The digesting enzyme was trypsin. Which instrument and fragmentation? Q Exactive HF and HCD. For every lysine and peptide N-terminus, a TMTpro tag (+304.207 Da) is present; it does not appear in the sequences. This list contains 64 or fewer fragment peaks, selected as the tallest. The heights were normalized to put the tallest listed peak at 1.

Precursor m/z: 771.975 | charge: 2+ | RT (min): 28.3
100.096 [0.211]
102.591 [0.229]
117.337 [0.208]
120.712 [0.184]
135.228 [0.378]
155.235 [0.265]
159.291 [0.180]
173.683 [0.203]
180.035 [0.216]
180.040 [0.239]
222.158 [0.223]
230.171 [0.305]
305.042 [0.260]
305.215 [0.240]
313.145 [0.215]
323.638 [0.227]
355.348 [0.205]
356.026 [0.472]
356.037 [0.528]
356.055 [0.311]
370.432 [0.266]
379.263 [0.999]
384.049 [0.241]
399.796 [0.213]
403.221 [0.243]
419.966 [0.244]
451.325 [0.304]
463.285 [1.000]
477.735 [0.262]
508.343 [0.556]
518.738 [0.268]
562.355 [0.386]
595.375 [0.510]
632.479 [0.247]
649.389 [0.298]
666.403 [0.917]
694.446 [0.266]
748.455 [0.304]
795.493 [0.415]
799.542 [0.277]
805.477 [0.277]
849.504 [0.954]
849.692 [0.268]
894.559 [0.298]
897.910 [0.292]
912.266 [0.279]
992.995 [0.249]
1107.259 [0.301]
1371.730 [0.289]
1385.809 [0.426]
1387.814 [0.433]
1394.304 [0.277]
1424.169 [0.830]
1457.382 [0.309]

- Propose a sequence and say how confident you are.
  GTVSVTVSGK
How sure: confident

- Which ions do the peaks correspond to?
  451.33 [y1], 508.34 [y2], 595.38 [y3], 694.45 [y4], 795.49 [y5], 894.56 [y6], 463.29 [b2], 562.36 [b3], 649.39 [b4], 748.46 [b5], 849.50 [b6], 305.22 [intact tag]

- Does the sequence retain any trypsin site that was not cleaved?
  No site was missed.

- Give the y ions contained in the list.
  y1, y2, y3, y4, y5 and y6.